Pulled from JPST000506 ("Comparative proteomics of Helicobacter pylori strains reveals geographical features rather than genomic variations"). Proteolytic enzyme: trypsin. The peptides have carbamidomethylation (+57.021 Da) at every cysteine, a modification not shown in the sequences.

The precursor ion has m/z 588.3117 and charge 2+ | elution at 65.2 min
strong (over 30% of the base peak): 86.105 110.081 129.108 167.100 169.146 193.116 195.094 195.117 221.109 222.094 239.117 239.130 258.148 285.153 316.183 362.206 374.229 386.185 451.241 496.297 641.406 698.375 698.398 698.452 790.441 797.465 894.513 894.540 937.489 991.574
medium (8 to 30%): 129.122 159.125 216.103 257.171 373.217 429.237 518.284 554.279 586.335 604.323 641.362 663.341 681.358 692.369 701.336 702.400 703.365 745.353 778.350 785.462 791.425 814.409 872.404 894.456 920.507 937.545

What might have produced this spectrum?
THFSVELSQK - 99%

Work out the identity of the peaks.
239.117: b2
258.148: y2-NH3
362.206: y3
386.185: b3
790.441: y7
937.489: y8
554.279: b5-H2O
701.336: b6
604.323: y5
586.335: y5-H2O
814.409: b7

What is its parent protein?
Riboflavin synthase (ribE, A0AAE7DTT9, Helicobacter pylori), residues 49 to 58; the same sequence is also encoded elsewhere (other genes: 18).

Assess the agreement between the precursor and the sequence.
The expected m/z is 588.3064, making the error +9.0 ppm.

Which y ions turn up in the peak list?
y3, y5, y7 and y8.

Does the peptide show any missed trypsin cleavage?
There are none.